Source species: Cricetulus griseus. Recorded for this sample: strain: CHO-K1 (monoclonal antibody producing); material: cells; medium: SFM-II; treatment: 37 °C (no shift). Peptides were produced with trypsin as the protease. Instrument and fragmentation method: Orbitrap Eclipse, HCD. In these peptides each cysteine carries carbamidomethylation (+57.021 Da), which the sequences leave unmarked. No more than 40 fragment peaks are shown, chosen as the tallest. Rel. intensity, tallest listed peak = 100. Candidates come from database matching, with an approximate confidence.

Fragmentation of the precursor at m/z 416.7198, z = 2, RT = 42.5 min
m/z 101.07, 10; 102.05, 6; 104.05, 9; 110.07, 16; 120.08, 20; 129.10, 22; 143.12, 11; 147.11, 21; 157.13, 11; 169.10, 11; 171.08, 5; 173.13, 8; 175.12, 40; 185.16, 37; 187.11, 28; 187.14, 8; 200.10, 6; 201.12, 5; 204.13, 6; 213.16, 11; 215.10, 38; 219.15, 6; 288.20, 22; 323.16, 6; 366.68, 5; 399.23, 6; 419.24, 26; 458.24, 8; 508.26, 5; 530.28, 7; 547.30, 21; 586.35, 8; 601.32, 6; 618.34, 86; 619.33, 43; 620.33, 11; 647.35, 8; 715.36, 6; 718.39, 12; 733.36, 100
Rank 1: VDAQMLR
Conf.: 99%
Close rivals: -
PTMs: none
Error: -2.7 ppm
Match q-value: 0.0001
Precursor neutral mass: 831.425 Da
Annotated peaks: [(101.07, "Imm-Q"), (104.05, "Imm-M"), (175.12, "y1"), (187.11, "a2"), (200.10, "int. AQ"), (215.10, "b2"), (288.20, "y2"), (419.24, "y3"), (530.28, "y4-NH3"), (547.30, "y4"), (601.32, "y5-NH3"), (618.34, "y5"), (715.36, "y6-H2O"), (733.36, "y6")]